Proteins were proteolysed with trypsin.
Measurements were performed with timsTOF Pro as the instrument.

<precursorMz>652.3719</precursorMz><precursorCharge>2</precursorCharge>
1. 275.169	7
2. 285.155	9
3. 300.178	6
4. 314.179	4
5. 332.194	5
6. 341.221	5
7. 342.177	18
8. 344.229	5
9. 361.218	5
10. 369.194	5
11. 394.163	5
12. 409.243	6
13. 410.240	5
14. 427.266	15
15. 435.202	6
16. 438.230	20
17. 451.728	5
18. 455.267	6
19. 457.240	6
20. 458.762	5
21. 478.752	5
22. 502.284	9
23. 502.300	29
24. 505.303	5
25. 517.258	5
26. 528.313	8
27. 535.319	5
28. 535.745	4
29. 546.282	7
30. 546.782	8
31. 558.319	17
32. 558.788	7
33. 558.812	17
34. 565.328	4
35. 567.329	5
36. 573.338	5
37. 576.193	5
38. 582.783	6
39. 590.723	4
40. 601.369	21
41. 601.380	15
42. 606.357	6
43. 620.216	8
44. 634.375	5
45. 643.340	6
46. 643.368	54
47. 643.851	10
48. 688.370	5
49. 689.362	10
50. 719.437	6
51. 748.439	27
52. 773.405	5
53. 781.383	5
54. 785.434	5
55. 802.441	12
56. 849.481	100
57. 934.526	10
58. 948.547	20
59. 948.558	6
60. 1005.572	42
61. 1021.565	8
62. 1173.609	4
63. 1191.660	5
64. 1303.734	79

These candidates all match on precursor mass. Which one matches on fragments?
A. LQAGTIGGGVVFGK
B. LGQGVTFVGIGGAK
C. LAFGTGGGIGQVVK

Best fit: B
The b and y ions that match come to 3 for A, 11 for B and 1 for C.

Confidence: very strong
Peak annotations: 275.169 y3, 285.155 int(QGV), 332.194 y4, 342.177 int(GQGV), 427.266 a5, 438.230 b5-NH3, 455.267 b5, 502.300 y6, 558.319 y12-H2O^2, 558.812 y12-NH3^2, 567.329 y12^2, 601.369 y7, 643.368 parent-H2O^2, 643.851 parent-NH3^2, 748.439 y8, 785.434 b8-NH3, 802.441 b8, 849.481 y9, 948.547 y10, 1005.572 y11, 1173.609 y13-NH3, 1303.734 parent